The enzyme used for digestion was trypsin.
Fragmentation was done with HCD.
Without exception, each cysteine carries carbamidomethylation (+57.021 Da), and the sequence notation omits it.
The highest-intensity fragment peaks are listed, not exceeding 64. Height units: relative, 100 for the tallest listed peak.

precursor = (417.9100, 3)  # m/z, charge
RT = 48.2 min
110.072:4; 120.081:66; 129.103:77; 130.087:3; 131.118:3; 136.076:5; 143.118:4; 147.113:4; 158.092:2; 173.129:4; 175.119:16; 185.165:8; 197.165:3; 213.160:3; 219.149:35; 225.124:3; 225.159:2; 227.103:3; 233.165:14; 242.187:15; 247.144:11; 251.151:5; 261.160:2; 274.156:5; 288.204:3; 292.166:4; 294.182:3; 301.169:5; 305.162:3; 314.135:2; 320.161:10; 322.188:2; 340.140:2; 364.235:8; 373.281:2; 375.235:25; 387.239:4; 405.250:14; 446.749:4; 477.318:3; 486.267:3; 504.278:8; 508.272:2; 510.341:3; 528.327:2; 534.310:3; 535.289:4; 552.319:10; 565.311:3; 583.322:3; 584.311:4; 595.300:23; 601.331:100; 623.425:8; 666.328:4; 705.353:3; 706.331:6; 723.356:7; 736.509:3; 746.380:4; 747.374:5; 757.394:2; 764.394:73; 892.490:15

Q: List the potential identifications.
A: VFLKYPESLR - almost certain

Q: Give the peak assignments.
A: 175.119: y1; 288.204: y2; 375.235: y3; 504.278: y4; 601.331: y5; 301.169: y5++; 764.394: y6; 892.490: y7; 446.749: y7++; 247.144: b2; 158.092: y1-NH3; 486.267: y4-H2O; 583.322: y5-H2O; 292.166: y5-H2O++; 746.380: y6-H2O; 747.374: y6-NH3; 219.149: a2; 227.103: int(PE); 233.165: int(FL-CO); 242.187: int(LK); 261.160: int(FL); 314.135: int(PES); 405.250: int(LKY); 552.319: int(FLKY); 120.081: F immonium; 136.076: Y immonium